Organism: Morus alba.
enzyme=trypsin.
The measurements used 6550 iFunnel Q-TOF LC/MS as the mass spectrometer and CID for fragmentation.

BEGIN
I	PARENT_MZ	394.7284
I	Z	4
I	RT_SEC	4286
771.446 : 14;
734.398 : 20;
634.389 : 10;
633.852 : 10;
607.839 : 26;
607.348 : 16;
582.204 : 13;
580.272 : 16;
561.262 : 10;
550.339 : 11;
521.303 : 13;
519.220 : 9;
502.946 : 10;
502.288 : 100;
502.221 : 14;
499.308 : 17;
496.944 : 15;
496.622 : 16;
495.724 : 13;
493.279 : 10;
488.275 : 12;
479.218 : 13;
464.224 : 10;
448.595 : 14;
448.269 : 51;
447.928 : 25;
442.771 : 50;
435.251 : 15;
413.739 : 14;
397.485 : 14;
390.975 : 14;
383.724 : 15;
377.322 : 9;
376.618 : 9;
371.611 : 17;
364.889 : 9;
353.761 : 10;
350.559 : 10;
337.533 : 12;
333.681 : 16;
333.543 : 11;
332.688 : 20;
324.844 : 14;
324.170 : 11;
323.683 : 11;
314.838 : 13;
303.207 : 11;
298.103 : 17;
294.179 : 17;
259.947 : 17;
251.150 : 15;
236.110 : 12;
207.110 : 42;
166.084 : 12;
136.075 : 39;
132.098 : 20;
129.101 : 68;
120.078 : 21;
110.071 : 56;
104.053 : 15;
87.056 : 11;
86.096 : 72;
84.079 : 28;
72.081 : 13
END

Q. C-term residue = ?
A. That is lysine (K).

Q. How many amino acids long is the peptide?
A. 14 residues in total.

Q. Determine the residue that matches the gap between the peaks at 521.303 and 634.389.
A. The gap comes to 113.086. The residue that fits is leucine or isoleucine (L/I), residue mass 113.084.

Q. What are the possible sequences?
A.
- AYKDTLLHLGGLFK, probability 99%

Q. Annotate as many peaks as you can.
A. 84.079: imm. K-NH3 | 86.096: imm. L/I | 110.071: imm. H | 120.078: imm. F | 129.101: y1-H2O | 136.075: imm. Y | 207.110: a2 | 251.150: int LH | 294.179: y2 | 314.838: b8+++ | 442.771: y8++ | 447.928: y12+++ | 499.308: y9++ | 502.288: y13+++ | 521.303: y5 | 561.262: b5-H2O | 607.348: y11++ | 634.389: y6 | 771.446: y7